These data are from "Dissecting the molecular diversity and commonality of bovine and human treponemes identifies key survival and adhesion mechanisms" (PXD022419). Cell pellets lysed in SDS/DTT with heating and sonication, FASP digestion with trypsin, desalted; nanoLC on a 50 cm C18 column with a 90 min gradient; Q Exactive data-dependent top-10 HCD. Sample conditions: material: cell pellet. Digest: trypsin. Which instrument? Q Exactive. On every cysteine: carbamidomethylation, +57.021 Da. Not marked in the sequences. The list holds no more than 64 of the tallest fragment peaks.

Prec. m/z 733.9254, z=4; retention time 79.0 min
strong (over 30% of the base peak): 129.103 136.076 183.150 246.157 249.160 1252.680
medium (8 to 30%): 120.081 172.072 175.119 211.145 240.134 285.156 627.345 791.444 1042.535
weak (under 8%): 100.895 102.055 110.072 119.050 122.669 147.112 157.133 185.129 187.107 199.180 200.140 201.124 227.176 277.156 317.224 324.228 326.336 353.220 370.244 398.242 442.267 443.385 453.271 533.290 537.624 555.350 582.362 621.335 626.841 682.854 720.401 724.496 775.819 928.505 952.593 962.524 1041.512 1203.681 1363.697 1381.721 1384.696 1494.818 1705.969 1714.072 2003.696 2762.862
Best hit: YLGNLLLAEKIPIIEPIGGHAVFLDAR (good)
Modified residues: none
Calculated mass: 2931.6586 Da
Share of listed intensity explained: 74%
Cleavages seen: 11 of 26
Order not shown by the fragments: Y1-L2, G3-I13, P16-I17, F23-D25
Matched peaks:
y1 +R: 175.12
y2 +A: 246.16
y5 +FLD: 621.34
y6 +V: 720.40
y7 +A: 791.44
y8 +H: 928.51
y10 +GG: 1042.54
y12 +PI: 1252.68
y12 2+: 626.84
y13 +E: 1381.72
y14 +I: 1494.82
b2 +YL: 277.16
y13-H2O: 1363.70
y13-NH3 2+: 682.85
a2: 249.16
internal LA-CO: 157.13
internal GN: 172.07
internal IP-CO: 183.15
internal LA: 185.13
internal LL-CO: 199.18
internal IP: 211.15
internal LL: 227.18
internal LGN: 285.16
internal IPI: 324.23
internal LGNL: 398.24
internal LAEK: 442.27
internal PIIE: 453.27
Imm-E: 102.06
Imm-H: 110.07
Imm-F: 120.08
Imm-Y: 136.08